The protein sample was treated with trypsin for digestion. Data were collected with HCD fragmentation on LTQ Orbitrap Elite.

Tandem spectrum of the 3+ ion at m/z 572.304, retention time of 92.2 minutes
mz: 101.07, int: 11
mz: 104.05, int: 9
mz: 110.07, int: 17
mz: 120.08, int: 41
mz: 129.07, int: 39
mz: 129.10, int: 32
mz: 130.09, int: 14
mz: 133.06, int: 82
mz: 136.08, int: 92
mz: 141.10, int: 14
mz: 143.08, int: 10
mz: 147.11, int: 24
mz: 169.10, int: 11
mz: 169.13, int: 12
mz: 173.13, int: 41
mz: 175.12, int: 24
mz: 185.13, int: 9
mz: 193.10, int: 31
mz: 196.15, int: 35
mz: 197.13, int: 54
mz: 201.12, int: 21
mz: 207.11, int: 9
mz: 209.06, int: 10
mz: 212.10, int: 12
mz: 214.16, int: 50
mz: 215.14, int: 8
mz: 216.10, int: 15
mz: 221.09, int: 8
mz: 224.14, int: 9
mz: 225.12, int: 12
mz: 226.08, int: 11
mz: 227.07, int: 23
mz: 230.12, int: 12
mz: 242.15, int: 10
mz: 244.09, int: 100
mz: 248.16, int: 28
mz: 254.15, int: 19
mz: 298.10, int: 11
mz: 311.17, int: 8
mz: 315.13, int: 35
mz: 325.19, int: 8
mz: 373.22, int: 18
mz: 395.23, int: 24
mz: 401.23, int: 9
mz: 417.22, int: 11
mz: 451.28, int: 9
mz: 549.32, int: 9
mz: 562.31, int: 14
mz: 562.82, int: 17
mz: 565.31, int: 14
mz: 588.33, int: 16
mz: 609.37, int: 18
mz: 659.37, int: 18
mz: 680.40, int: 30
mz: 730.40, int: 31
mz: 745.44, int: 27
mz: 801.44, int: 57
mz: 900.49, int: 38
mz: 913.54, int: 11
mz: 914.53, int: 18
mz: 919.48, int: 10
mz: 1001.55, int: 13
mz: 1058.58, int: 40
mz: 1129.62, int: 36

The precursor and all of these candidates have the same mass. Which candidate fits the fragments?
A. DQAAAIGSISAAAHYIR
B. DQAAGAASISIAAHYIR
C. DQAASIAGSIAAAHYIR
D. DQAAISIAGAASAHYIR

DQAASIAGSIAAAHYIR, labeled C.

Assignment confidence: 0.99
Matched peaks:
101.07	imm(Q)
110.07	imm(H)
136.08	imm(Y)
175.12	y1
212.10	internal-AAS-H2O
216.10	a2
226.08	b2-H2O
227.07	b2-NH3
230.12	internal-AAS
244.09	b2
298.10	b3-NH3
315.13	b3
401.23	y7^2
565.31	y11^2
588.33	y4
659.37	y5
730.40	y6
801.44	y7
914.53	y8
1001.55	y9
1058.58	y10
1129.62	y11
Probable co-eluting peptide: QIGYATLFTK, charge 2, m/z 571.32; its peaks: y1 147.11, b2 242.15, y2 248.16, y3 395.23, y5 609.37, y6 680.40, y8 900.49